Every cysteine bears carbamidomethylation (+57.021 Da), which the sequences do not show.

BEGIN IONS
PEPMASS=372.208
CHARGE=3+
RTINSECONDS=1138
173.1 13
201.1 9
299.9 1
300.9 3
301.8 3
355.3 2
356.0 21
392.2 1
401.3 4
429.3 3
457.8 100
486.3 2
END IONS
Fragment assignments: y4 429.3; y7^2 401.3; y8^2 457.8; b2 201.1; a2 173.1
Leading candidate: SIIEKDPNAK, 90%
Modified residues: none
Elemental formula: C48H83N13O17
Intensity explained: 79%
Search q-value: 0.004
Precursor neutral mass: 1113.602 Da
Specificity: one end was not made by the enzyme
Residues the ladder does not order: S1-I2, E4-D6, P7-K10

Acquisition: Source species: Arabidopsis thaliana. Sample details: material: recombinant phototropin2 protein. Enzyme: trypsin. The measurements used LTQ Orbitrap as the mass spectrometer and CID for fragmentation. Fragments were measured at unit resolution, so match them within 0.5 m/z.